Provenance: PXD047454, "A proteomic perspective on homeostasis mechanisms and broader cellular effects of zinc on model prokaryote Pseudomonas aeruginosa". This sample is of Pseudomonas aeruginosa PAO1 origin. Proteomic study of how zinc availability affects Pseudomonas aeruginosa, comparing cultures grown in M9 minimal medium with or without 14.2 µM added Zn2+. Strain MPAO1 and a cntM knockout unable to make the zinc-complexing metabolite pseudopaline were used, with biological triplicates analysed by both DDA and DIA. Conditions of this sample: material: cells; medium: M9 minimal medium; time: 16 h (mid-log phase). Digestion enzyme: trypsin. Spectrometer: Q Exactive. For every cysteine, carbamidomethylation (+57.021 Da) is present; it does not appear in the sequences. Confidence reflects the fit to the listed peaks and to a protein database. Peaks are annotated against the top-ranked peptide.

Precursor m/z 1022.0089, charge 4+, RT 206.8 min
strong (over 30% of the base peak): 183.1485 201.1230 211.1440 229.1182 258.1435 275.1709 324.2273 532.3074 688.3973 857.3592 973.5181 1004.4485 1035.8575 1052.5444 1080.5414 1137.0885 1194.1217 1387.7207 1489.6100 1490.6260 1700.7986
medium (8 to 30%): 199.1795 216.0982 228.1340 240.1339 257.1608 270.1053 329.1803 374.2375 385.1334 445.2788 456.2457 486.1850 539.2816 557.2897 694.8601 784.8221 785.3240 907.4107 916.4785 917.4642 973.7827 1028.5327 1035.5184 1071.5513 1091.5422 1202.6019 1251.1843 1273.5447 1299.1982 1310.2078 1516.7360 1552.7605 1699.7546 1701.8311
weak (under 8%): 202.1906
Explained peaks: 275.1709 is y2+ +QK, 374.2375 is y3+ +V, 445.2788 is y4+ +A, 532.3074 is y5+ +S, 688.3973 is y7+ +GV, 1202.6019 is y12+, 1387.7207 is y14+ +GK, 1516.7360 is y15+ +E, 916.4785 is y18++ +MAL, 1080.5414 is y22++, 1137.0885 is y23++ +I, 229.1182 is b2+ +DL, 456.2457 is b4+ +LN, 557.2897 is b5+ +T, 857.3592 is b7+ +YD[Cation:Na], 1004.4485 is b8+ +F, 1273.5447 is b11+ +PGD, 1489.6100 is b13+ +DT, 1699.7546 is b15+ +PI, 257.1608 is y2-H2O+, 258.1435 is y2-NH3+, 1071.5513 is y22-H2O++, 539.2816 is b5-H2O+, 201.1230 is a2+, 183.1485 is int. PI-CO, 211.1440 is int. PI, 216.0982 is int. NT, 228.1340 is int. LN, 324.2273 is int. PII, 329.1803 is int. LNT, 385.1334 is int. PGDD, 486.1850 is int. PGDDT, 1490.6260 is b13+ iso1
Putative peptide: DLLNTYDFPGDDTPIIIGSALMALEGKDDNGIGVSAVQK and a sodium ion in place of a proton (+21.982 Da), position not fixed by the fragments
Confidence: probable
Source protein: Elongation factor Tu (tufA, P09591) | Position in protein: 156-194 | Protein's organism: Pseudomonas aeruginosa